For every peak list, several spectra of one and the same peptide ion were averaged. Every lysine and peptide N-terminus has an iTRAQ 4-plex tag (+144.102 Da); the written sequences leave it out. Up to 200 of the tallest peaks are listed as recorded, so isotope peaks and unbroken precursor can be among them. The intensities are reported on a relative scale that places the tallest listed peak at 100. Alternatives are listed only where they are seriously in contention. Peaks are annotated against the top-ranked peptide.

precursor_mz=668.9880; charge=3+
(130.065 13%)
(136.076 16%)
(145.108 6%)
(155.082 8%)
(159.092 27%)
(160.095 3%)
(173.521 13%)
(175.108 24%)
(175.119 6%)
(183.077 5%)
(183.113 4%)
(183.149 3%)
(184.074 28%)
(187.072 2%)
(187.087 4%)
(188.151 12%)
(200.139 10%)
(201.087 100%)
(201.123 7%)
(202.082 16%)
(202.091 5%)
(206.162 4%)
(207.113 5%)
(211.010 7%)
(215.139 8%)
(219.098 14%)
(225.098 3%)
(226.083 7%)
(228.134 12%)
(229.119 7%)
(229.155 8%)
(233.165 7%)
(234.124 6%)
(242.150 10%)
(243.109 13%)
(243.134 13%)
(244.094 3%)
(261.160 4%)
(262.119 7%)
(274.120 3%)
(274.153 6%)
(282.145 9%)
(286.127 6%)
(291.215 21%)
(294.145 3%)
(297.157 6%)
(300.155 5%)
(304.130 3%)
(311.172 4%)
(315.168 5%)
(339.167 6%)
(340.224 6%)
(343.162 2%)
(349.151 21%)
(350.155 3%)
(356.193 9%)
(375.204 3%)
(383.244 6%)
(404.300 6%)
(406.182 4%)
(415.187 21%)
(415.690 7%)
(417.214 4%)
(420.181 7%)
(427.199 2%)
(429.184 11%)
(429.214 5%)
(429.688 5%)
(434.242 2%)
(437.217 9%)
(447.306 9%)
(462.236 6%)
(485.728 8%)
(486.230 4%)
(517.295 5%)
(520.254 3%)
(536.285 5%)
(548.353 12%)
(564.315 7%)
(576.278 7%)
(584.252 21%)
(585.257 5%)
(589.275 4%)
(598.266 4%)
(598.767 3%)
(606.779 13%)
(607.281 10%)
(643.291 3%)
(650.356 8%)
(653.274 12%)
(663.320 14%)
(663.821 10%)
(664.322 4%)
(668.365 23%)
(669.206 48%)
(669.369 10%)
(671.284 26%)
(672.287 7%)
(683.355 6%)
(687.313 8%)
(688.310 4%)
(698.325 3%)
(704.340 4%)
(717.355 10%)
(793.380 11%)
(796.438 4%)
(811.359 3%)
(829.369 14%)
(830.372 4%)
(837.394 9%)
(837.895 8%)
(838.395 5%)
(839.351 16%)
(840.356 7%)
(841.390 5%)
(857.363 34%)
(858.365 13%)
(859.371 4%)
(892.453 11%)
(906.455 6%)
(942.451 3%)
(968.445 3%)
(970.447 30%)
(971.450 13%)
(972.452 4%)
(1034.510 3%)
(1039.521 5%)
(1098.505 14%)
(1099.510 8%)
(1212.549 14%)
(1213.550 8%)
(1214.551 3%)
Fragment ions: y(2) 219.098 | b(1) 274.153 | b(2) 437.217 | b(3) 584.252 | b(4) 671.284 | b(5) 857.363 | b(6) 970.447 | b(7) 1098.505 | b(8) 1212.549 | y(2)-H2O 201.087 | b(3)-CH4SO 520.254 | b(4)-CH4SO 607.281 | b(4)-H2O 653.274 | b(5)-H2O 839.351 | b(6)-CH4SO 906.455 | b(7)-CH4SO 1034.510 | a(4) 643.291 | a(5) 829.369 | a(6) 942.451 | p-NH3+++ 663.320 | internal NIS-H2O 297.157 | internal NIS 315.168 | internal SNF 349.151 | internal LQN 356.193 | internal NFI 375.204 | internal NISN 429.214 | internal ISNF 462.236 | immonium Y 136.076 | immonium W 159.092 | tag ion 145.108 | immonium W M+1 160.095 | y(2)-H2O M+1 202.091 | internal SNF M+1 350.155 | b(3) M+1 585.257 | b(4) M+1 672.287 | a(5) M+1 830.372 | b(5)-H2O M+1 840.356 | b(5) M+1 858.365 | b(5) M+2 859.371 | b(6) M+1 971.450 | b(6) M+2 972.452 | b(7) M+1 1099.510 | b(8) M+1 1213.550 | b(8) M+2 1214.551
Putative peptide: EYM[+15.9949]SWLQNISNFIEA, probability 99%
PTMs: oxidation on M3
Share of listed intensity explained: 44%
Bond coverage: 9 of 14

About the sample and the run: In terms of species, the sample is from Plasmodium falciparum. Fragment ions were generated by HCD.